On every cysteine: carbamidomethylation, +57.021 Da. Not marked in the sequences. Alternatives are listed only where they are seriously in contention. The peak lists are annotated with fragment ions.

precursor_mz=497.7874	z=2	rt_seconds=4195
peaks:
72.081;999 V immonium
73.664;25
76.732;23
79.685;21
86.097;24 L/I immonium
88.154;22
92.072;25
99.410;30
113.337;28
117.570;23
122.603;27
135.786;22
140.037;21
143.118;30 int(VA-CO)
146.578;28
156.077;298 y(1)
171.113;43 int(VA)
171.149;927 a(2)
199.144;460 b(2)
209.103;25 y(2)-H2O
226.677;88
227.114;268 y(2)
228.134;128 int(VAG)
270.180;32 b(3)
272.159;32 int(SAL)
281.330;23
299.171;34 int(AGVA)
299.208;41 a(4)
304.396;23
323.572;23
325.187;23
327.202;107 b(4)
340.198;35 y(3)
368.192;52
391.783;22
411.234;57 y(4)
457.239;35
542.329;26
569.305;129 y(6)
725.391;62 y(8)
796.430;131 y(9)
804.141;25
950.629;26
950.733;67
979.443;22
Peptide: VVAGVASALAH, secure, 99%
PTMs: none; Theoretical neutral mass: 993.5607 Da; Intensity explained: 84%; Backbone bonds with an ion: 8 of 10; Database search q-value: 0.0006; Measured neutral mass: 993.560 Da; Termini: one end was not made by the enzyme; Order not shown by the fragments: A6-S7

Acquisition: The sample was obtained from Rattus norvegicus. Experimental condition: strain: Wistar; material: cerebrospinal fluid extracellular vesicles; extract: size-exclusion EV isolation, RIPA lysis, tryptic digest. The proteins were cleaved with trypsin. The experiment used Q Exactive HF-X as its mass spectrometer.